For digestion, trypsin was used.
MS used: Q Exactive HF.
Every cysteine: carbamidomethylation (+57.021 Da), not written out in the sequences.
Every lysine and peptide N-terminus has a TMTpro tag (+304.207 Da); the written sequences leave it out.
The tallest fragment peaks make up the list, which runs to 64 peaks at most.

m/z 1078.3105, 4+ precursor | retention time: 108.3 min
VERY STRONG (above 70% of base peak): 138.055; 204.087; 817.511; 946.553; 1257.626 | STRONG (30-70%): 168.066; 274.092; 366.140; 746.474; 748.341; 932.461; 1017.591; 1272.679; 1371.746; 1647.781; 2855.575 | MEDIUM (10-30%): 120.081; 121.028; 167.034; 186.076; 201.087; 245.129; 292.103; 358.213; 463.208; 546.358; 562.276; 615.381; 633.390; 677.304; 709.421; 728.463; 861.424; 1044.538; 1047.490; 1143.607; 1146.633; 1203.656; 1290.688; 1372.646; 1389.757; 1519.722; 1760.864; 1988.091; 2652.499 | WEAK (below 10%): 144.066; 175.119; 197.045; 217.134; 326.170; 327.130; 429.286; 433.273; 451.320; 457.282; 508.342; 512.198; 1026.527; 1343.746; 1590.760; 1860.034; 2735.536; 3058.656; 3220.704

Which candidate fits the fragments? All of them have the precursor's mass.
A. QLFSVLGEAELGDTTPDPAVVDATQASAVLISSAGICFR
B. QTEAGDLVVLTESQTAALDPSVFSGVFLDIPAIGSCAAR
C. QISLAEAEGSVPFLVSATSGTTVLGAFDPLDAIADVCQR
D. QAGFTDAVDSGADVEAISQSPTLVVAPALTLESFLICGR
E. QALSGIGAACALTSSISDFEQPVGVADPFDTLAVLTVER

C fits best. Looking at matched b and y ions, we get 3 for A, 2 for B, 25 for C, 2 for D and 2 for E.

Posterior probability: 0.99
Annotated peaks:
- 1257.63: y11
- 946.55: b6
- 817.51: b5
- 1017.59: b7
- 746.47: b4
- 1272.68: b10-18
- 1371.75: b11-18
- 1647.78: y15
- 748.34: y6
- 932.46: y8
- 1146.63: b8
- 1389.76: b11
- 728.46: b4-18
- 1372.65: y12
- 1519.72: y13
- 562.28: y4
- 1290.69: b10
- 358.21: internal PFL
- 633.39: b3
- 201.09: internal AE
- 1760.86: y16
- 463.21: y3
- 1047.49: y9
- 677.30: y5
- 861.42: y7
- 546.36: b2
- 245.13: internal PF
- 1203.66: b9
- 615.38: b3-18
- 120.08: Imm-F
- 457.28: internal VPFL
- 1590.76: y14
- 433.27: b1
- 326.17: internal DPL
- 175.12: y1
- 217.13: internal PF-28